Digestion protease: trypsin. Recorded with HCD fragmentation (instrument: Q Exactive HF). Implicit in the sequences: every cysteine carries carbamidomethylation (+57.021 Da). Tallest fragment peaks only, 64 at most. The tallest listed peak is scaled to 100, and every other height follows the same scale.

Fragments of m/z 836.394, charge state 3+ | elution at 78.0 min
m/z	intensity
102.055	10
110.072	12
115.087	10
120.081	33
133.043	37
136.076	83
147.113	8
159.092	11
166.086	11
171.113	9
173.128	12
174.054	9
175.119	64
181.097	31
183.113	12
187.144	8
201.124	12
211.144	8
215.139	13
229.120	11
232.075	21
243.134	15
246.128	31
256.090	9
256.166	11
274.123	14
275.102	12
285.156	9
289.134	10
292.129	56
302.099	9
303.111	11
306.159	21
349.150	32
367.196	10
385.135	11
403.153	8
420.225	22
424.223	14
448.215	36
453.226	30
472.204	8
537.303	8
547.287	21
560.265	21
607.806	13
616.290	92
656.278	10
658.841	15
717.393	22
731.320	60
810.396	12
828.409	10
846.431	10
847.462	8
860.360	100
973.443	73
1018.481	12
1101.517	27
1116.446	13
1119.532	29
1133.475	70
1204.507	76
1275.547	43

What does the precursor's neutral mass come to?
Neutral mass: 2506.160 Da; formula: (m/z − 1.00728) × 3.

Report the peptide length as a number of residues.
Residue count: 22.

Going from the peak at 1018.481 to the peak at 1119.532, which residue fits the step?
Gap 101.051: threonine (T), residue mass 101.048.

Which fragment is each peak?
y6 at 860.360 | y4 at 616.290 | imm Y at 136.076 | y9 at 1204.507 | y7 at 973.443 | y8 at 1133.475 | y1 at 175.119 | y5 at 731.320 | b2 at 292.129 | y10 at 1275.547 | imm C(cam) at 133.043 | b4 at 448.215 | imm F at 120.081 | b3 at 349.150 | CL-CO internal at 246.128 | y3 at 453.226 | b11 at 1119.532 | b11-H2O at 1101.517 | a4 at 420.225 | b7 at 717.393 | b5 at 547.287 | y2 at 306.159 | AC internal at 232.075 | LE internal at 243.134 | CL internal at 274.123 | TL internal at 215.139 | y8-NH3 at 1116.446 | b2-NH3 at 275.102 | b10 at 1018.481 | GVV internal at 256.166 | AAC internal at 303.111 | b8 at 846.431 | y2-NH3 at 289.134 | imm E at 102.055 | GL internal at 171.113 | EGD internal at 302.099 | QGV internal at 285.156 | TL-CO internal at 187.144

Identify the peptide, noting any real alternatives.
YQGVVGLEGDTLAACLEDYFMR
How sure: high

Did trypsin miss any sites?
The peptide contains none.